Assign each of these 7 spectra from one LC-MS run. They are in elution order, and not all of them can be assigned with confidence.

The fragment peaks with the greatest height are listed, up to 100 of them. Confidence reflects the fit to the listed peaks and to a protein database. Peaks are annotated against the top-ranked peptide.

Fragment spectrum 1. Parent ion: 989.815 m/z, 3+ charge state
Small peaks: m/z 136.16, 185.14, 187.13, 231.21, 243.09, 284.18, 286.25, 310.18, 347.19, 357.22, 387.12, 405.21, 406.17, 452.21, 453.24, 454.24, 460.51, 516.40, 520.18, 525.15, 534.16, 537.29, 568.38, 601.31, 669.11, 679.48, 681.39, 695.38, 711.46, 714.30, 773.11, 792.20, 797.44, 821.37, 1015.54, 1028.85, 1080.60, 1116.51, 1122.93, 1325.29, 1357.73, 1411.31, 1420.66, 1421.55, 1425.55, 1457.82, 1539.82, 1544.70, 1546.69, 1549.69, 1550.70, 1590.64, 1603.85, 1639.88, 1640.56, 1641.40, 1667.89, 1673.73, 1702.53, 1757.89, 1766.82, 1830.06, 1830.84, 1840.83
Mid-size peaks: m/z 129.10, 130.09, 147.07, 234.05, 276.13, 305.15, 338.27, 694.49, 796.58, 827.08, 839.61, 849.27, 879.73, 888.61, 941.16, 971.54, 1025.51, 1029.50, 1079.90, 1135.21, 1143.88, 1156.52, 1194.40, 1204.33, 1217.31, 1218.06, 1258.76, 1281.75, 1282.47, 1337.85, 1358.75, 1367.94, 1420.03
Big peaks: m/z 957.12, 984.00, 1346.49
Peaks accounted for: 147.07 (y1 +K) | 234.05 (y2 +S) | 305.15 (y3 +A) | 452.21 (y4 +F) | 694.49 (y6 +NQ) | 568.38 (y10²⁺) | 1420.66 (y12 +ER) | 1549.69 (y13 +E) | 1757.89 (y15 +AH) | 879.73 (y15²⁺) | 971.54 (y17²⁺ +LA) | 1029.50 (y18²⁺ +D) | 1079.90 (y19²⁺ +T) | 1143.88 (y20²⁺ +Q) | 1217.31 (y21²⁺ +F) | 1281.75 (y22²⁺ +E) | 1346.49 (y23²⁺ +E) | 1420.03 (y24²⁺ +F) | 276.13 (b2 +KF) | 405.21 (b3 +E) | 534.16 (b4 +E) | 681.39 (b5 +F) | 1025.51 (b8 +QTD) | 1546.69 (b13) | 1194.40 (b20²⁺) | 796.58 (b20³⁺) | 129.10 (y1-H2O) | 387.12 (b3-H2O) | 957.12 (b16-H2O²⁺) | 516.40 (b13³⁺ or b4-H2O) | 695.38 (y6 M+1) | 1421.55 (y12 M+1) | 1550.70 (y13 M+1)
Shortlist:
1. KFEEFQTDLAAHEERVNEVNQFASK isolated at M+1: 0.35
2. KFEEFQTDLAAHEERVN[+0.9840]EVNQFASK: 0.30
3. KFEEFQTDLAAHEERVNEVN[+0.9840]QFASK: 0.25
4. KFEEFQTDLAAHEERVNEVNQ[+0.9840]FASK: 0.05
The extra dalton could be deamidation or an isotope peak.

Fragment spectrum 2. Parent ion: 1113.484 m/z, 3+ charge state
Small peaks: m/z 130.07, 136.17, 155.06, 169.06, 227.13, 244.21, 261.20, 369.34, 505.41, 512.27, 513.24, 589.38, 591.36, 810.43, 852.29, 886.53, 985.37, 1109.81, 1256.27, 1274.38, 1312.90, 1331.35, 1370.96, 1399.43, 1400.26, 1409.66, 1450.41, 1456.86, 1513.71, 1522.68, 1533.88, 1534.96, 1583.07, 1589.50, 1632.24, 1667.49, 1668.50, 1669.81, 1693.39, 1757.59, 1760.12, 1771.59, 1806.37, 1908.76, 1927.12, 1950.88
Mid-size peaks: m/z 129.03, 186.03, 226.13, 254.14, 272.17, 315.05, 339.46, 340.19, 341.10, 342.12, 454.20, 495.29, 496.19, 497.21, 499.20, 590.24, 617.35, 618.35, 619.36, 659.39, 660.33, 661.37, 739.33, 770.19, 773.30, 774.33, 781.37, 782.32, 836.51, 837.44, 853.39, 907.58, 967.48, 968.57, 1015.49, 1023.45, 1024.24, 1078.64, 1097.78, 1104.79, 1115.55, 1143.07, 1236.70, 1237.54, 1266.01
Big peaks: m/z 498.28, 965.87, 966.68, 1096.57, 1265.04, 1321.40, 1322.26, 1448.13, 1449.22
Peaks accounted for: 272.17 (y2 +PR) | 498.28 (y4 +PE) | 739.33 (y6 +KL) | 836.51 (y7 +P) | 907.58 (y8 +A) | 1409.66 (y12) | 1078.64 (y18²⁺) | 1143.07 (y19²⁺ +E) | 1321.40 (y23²⁺) | 1370.96 (y24²⁺ +V) | 1399.43 (y25²⁺ +G) | 1448.13 (y26²⁺ +P) | 965.87 (y26³⁺) | 186.03 (b2 +GQ) | 315.05 (b3 +E) | 810.43 (b8) | 1533.88 (b28²⁺) | 254.14 (y2-H2O) | 1908.76 (y16-NH3) | 169.06 (b2-NH3) | 513.24 (a5) | 499.20 (y4 M+1) | 837.44 (y7 M+1)
Shortlist:
1. GQEEPGVLGGEEDDEEEEEEDEAPKLPEPR isolated at M+1: 0.99
Share of listed intensity explained: 29%
Taxon: Xenopus laevis
Order taken from the database: G1-Q2, G9-E11, D13-E18, E19-E22, K25-L26, P27-E28, P29-R30

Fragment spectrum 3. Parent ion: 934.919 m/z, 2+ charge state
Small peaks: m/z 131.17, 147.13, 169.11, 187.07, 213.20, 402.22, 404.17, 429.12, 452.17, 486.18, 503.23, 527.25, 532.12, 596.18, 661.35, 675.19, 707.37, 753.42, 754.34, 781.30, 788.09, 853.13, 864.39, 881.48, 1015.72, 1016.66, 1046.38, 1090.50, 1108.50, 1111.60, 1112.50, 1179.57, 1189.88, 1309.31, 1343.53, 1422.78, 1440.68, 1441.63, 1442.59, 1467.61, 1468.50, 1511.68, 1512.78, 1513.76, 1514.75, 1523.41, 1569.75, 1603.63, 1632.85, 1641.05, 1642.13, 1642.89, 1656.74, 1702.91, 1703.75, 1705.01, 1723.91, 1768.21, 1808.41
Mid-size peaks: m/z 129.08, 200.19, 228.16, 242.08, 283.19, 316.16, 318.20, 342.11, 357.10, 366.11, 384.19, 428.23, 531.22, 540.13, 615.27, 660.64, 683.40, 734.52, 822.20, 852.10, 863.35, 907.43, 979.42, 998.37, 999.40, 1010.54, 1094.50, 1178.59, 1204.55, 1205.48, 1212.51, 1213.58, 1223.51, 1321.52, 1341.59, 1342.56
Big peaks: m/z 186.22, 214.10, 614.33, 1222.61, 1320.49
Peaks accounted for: 147.13 (y1 +K) | 404.17 (y3 +QE) | 614.33 (y5 +PL) | 781.30 (y6 +S[+79.9663]) | 979.42 (y8 +PT) | 1108.50 (y9 +E) | 1223.51 (y10 +D) | 1320.49 (y11 +P) | 1467.61 (y12 +F) | 734.52 (y12²⁺) | 214.10 (b2 +NV) | 402.22 (b4 +ST) | 129.08 (y1-H2O) | 683.40 (y6-H3PO4) | 881.48 (y8-H3PO4) | 1010.54 (y9-H3PO4) | 1090.50 (y9-H2O) | 1222.61 (y11-H3PO4) | 1656.74 (y15-H3PO4) | 283.19 (b3-H2O) | 384.19 (b4-H2O) | 531.22 (b5-H2O) | 186.22 (a2) | 615.27 (y5 M+1) | 1321.52 (y11 M+1)
Shortlist:
1. NVSTFPDEPTS[+79.9663]PLQEK: 0.98
Share of listed intensity explained: 40%
Order taken from the database: N1-V2, S3-T4, P9-T10, P12-L13, Q14-E15

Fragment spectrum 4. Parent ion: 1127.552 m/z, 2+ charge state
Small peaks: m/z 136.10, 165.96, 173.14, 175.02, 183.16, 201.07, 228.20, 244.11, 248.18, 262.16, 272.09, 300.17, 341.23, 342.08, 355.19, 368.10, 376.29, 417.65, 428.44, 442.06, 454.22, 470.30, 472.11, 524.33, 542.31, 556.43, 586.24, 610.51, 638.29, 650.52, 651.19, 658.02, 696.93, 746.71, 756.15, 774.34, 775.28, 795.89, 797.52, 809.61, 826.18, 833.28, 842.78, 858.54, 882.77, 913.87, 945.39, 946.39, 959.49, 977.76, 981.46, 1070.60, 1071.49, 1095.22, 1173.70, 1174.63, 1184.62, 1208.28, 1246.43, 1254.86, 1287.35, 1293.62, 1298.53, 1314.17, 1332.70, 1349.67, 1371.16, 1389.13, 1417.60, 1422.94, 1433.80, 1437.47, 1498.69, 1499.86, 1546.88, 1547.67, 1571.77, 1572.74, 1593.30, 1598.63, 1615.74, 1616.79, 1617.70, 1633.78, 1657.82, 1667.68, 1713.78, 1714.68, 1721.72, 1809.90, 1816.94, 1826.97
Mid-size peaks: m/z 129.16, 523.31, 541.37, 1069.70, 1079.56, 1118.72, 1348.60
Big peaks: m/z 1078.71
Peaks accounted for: 175.02 (y1 +R) | 262.16 (y2 +S) | 472.11 (y4 +PI) | 586.24 (y5 +N) | 774.34 (y7 +GM) | 959.49 (y9 +GQ) | 1348.60 (y12 +PEY) | 1713.78 (y15 +PTS[+79.9663]) | 913.87 (y16²⁺ +L) | 201.07 (b2 +SI) | 300.17 (b3 +V) | 428.44 (b4 +K) | 541.37 (b5 +L) | 638.29 (b6 +P) | 244.11 (y2-H2O) | 454.22 (y4-H2O) | 1417.60 (y13-H3PO4) | 1498.69 (y13-NH3) | 1598.63 (y14-H2O) | 1615.74 (y15-H3PO4) | 183.16 (b2-H2O) | 523.31 (b5-H2O) | 173.14 (a2) | 610.51 (a6) | 1078.71 (parent-H3PO4²⁺) | 1118.72 (parent-H2O²⁺) | 136.10 (immonium Y) | 542.31 (b5 M+1) | 1349.67 (y12 M+1) | 1499.86 (y13-NH3 M+1) | 1714.68 (y15 M+1)
Shortlist:
1. SIVKLPTS[+79.9663]PEYGQGMNPISR: 0.75
2. SIVKLPT[+79.9663]SPEYGQGMNPISR: 0.15
The site of the modification is ambiguous.

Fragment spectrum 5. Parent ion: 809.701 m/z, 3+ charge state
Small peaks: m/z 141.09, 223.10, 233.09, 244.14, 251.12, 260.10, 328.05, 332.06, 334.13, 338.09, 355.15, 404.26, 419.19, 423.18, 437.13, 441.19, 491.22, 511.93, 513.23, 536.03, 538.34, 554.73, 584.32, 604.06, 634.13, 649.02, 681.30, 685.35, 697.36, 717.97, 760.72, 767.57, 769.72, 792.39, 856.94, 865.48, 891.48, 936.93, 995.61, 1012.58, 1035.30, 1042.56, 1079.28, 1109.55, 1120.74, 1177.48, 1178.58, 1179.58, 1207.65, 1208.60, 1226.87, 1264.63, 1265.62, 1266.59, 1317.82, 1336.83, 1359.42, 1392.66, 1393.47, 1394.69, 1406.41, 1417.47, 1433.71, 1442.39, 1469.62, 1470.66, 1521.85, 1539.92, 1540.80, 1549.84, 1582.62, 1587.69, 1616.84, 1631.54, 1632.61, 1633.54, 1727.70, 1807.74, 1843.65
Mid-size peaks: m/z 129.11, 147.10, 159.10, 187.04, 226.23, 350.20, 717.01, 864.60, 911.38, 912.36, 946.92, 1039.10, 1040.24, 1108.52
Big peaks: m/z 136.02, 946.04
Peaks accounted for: 147.10 (y1 +K) | 260.10 (y2 +L) | 423.18 (y3 +Y) | 538.34 (y4 +D) | 685.35 (y5 +F) | 911.38 (y7 +PE) | 1177.48 (y9 +HE) | 1264.63 (y10 +S) | 1392.66 (y11 +Q) | 1727.70 (y14 +STF) | 864.60 (y14²⁺) | 946.04 (y15²⁺ +Y) | 995.61 (y16²⁺ +V) | 1039.10 (y17²⁺ +S) | 1120.74 (y18²⁺ +Y) | 187.04 (b2 +GE) | 437.13 (b4 +YS) | 536.03 (b5 +V) | 129.11 (y1-H2O) | 332.06 (b3-H2O) | 419.19 (b4-H2O) | 681.30 (b6-H2O) | 159.10 (a2) | 350.20 (b3 or b6²⁺) | 136.02 (immonium Y) | 912.36 (y7 M+1) | 1178.58 (y9 M+1) | 1265.62 (y10 M+1) | 1393.47 (y11 M+1)
Shortlist:
1. GEYSVYSTFQSHEPEFDYLK isolated at M+1: 0.99
Share of listed intensity explained: 52%
Order taken from the database: G1-E2, S7-F9, H12-E13, P14-E15

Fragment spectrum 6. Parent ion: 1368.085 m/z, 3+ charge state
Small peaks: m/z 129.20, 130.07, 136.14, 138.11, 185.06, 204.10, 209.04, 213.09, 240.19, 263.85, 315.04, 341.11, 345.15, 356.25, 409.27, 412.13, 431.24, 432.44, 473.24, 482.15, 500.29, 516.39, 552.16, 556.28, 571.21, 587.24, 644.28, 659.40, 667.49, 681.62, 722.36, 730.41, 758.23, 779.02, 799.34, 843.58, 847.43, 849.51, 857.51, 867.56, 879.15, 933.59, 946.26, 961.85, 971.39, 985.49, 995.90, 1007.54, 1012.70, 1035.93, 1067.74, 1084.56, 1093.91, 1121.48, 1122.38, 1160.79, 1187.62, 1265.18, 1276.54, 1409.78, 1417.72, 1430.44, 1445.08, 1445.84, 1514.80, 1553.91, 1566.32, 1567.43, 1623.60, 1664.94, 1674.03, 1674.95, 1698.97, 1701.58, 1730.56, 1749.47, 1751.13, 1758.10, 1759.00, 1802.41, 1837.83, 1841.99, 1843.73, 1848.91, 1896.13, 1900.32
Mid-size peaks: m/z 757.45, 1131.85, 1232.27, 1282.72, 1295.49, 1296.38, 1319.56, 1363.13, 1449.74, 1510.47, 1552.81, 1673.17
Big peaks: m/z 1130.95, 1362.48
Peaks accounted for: 409.27 (y3 +VYK) | 843.58 (y14²⁺) | 1130.95 (y19²⁺) | 1187.62 (y20²⁺ +I) | 1295.49 (y22²⁺ +CI) | 1409.78 (y24²⁺ +LD) | 1445.08 (y25²⁺ +A) | 1566.32 (y27²⁺ +LE) | 1673.17 (y29²⁺ +TL) | 1802.41 (y32²⁺ +SGI) | 1282.72 (y35³⁺ +GNA) | 315.04 (b3 +KEG) | 500.29 (b5 +NA) | 587.24 (b6 +S) | 644.28 (b7 +G) | 757.45 (b8 +I) | 971.39 (b10 +TL) | 1084.56 (b11 +L) | 1841.99 (b18) | 1160.79 (b22²⁺) | 1232.27 (b34³⁺) | 1265.18 (b35³⁺ +V) | 1319.56 (b36³⁺ +Y) | 129.20 (y1-H2O) | 1276.54 (y35-H2O³⁺) | 240.19 (b2-H2O) | 412.13 (b4-NH3) | 482.15 (b5-H2O) | 1362.48 (parent-H2O³⁺) | 136.14 (immonium Y)
Shortlist:
1. KEGNASGITLLEALDCIIPPQRPTNKPLRLPLQ[+0.9840]DVYK: 0.35
2. KEGNASGITLLEALDCIIPPQRPTN[+0.9840]KPLRLPLQDVYK: 0.30
3. KEGNASGITLLEALDCIIPPQ[+0.9840]RPTNKPLRLPLQDVYK: 0.15
4. something else: 0.20
The site of the modification is ambiguous.

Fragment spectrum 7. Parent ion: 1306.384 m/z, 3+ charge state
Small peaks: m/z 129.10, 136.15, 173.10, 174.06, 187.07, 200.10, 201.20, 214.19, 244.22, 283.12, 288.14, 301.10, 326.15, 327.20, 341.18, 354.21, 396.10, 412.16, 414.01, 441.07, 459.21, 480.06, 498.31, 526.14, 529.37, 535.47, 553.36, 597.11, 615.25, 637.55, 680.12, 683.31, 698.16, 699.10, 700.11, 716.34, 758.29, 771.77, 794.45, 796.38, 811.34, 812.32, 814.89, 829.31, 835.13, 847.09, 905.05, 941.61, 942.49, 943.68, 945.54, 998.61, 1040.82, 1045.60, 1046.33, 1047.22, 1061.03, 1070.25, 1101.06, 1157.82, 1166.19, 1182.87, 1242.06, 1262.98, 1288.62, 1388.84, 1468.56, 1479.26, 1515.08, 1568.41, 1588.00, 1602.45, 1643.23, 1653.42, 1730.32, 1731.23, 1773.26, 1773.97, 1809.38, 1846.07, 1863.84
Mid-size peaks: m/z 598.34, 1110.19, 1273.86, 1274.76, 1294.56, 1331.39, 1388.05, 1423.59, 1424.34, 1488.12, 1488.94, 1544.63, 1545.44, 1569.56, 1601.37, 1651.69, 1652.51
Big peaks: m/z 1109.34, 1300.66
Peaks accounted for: 1109.34 (y19²⁺) | 1166.19 (y20²⁺ +I) | 1273.86 (y22²⁺ +CI) | 1331.39 (y23²⁺ +D) | 1388.05 (y24²⁺ +L) | 1423.59 (y25²⁺ +A) | 1488.12 (y26²⁺ +E) | 1544.63 (y27²⁺ +L) | 1601.37 (y28²⁺ +L) | 1651.69 (y29²⁺ +T) | 1773.26 (y32²⁺ +SGV) | 187.07 (b2 +EG) | 301.10 (b3 +N) | 459.21 (b5 +AS) | 615.25 (b7 +GV) | 716.34 (b8 +T) | 829.31 (b9 +L) | 1288.62 (b25²⁺) | 129.10 (y1-H2O) | 283.12 (b3-H2O) | 354.21 (b4-H2O) | 498.31 (b6-H2O) | 598.34 (b7-NH3) | 811.34 (b9-H2O) | 136.15 (immonium Y)
Shortlist:
1. EGNASGVTLLEALDCIIPPQRPTAKPLRLPLQDVYK isolated at M+1: 0.55
2. EGNASGVTLLEALDCIIPPQRPTAKPLRLPLQ[+0.9840]DVYK: 0.15
3. EGNASGVTLLEALDCIIPPQ[+0.9840]RPTAKPLRLPLQDVYK: 0.10
4. something else: 0.20

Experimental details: The analysed material came from Xenopus laevis. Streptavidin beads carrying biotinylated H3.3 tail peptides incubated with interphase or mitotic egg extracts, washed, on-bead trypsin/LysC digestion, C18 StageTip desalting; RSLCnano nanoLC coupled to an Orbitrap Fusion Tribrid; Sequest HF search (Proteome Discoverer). The digesting enzyme was trypsin. For these spectra the fragmentation method was HCD. MS2 resolution: low (0.5 m/z tolerance).